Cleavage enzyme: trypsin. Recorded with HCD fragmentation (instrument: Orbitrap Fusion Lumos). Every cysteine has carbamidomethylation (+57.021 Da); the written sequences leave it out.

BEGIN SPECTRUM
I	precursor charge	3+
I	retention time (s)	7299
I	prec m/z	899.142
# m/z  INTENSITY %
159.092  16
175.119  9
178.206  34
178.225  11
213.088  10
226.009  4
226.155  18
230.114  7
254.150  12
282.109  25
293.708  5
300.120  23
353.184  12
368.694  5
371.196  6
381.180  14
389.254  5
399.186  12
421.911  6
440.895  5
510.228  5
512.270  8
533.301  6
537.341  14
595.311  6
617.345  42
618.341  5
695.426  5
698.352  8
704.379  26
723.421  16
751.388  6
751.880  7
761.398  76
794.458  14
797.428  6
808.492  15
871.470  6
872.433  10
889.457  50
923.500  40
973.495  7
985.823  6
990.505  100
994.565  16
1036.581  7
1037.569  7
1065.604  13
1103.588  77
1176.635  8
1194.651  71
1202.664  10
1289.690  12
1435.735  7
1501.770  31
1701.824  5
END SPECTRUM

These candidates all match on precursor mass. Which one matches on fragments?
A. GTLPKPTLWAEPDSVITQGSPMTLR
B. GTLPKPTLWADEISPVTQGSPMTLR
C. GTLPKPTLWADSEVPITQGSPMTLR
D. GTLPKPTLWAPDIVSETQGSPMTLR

Selected: A, GTLPKPTLWAEPDSVITQGSPMTLR. Matching the b and y ions to the spectrum gives 16 for A, 12 for B, 13 for C and 12 for D.

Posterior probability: 99%
Fragment ions: 175.119 y1, 389.254 y3, 617.345 y5, 704.379 y6, 761.398 y7, 889.457 y8, 990.505 y9, 1103.588 y10, 1202.664 y11, 1289.690 y12, 1501.770 y14, 751.388 y14^2, 808.492 b8, 994.565 b9, 1065.604 b10, 1194.651 b11, 872.433 y8-NH3, 254.150 b3-H2O, 1176.635 b11-H2O, 213.088 internal PD, 226.155 internal PK, 230.114 internal TQ, 282.109 internal PDS-H2O, 300.120 internal PDS, 399.186 internal PDSV, 512.270 internal PDSVI, 537.341 internal PKPTL, 698.352 internal PTLWAE, 723.421 internal PKPTLW, 159.092 Imm-W